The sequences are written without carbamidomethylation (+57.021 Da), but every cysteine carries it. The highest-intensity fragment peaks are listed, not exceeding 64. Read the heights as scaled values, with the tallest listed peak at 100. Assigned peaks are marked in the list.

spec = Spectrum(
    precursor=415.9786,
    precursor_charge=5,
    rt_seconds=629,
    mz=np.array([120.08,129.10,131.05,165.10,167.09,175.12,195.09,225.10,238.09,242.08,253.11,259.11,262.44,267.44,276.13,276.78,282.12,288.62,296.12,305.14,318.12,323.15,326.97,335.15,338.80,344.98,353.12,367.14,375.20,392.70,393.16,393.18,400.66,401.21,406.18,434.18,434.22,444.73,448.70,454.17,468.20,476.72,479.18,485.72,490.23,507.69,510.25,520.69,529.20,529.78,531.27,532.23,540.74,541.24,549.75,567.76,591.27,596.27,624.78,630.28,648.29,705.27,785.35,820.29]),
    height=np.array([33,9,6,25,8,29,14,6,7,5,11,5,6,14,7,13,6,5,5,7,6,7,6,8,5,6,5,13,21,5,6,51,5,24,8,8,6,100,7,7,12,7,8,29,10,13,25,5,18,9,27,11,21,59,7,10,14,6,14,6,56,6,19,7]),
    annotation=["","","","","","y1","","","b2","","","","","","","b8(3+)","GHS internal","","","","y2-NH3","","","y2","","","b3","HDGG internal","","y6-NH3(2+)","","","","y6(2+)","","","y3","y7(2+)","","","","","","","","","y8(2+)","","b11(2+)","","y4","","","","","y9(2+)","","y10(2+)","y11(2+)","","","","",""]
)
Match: (carb)-GHDGGHSHGGDMSNRPVCR - confident
Modifications: carbamylation on the N-terminus
Chemical formula: C79H122N34O29S2
Error: +0.4 ppm
Matched intensity: 35%
Bond coverage: 12 of 18
Protein: Serine/threonine-protein phosphatase 1 regulatory subunit 10 (PPP1R10, Q96QC0)
Stretches of unproven order: G1-H2, G4-H8, N14-R15

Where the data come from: The sample under study is from Homo sapiens. Recorded for this sample: clinical group: histologically normal; time: adult; material: CD4+ T cells; extract: basic reversed-phase peptide fractionation; method: basic reversed-phase fractionation, LTQ Orbitrap Elite; fraction: 06. Protease: trypsin. Fragmentation used: HCD.